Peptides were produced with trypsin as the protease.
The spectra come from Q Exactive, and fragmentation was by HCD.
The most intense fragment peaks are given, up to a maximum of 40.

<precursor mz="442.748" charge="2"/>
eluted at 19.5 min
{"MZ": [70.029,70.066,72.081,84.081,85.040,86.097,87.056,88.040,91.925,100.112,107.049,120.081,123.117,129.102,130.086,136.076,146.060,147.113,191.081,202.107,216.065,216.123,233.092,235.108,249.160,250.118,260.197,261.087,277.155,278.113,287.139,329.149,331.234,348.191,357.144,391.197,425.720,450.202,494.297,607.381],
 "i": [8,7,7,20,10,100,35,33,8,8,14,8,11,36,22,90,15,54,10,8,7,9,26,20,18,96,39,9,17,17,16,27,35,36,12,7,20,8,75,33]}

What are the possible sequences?
NYIYALK, probability 99%

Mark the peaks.
84.081 is K-NH3 immonium, 86.097 is L/I immonium, 87.056 is a1, 129.102 is y1-H2O, 130.086 is y1-NH3, 136.076 is Y immonium, 147.113 is y1, 235.108 is int YA, 249.160 is int YI-CO, 250.118 is a2, 260.197 is y2, 261.087 is b2-NH3, 277.155 is int YI, 278.113 is b2, 331.234 is y3, 348.191 is int IYA, 391.197 is b3, 494.297 is y4, 607.381 is y5

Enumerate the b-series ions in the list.
b2 and b3.

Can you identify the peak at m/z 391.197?
The ion b3 accounts for m/z 391.197: the first 3 residues (NYI), charge 1+.

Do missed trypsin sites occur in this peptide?
Missed sites: 0.

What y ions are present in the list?
y1, y2, y3, y4 and y5.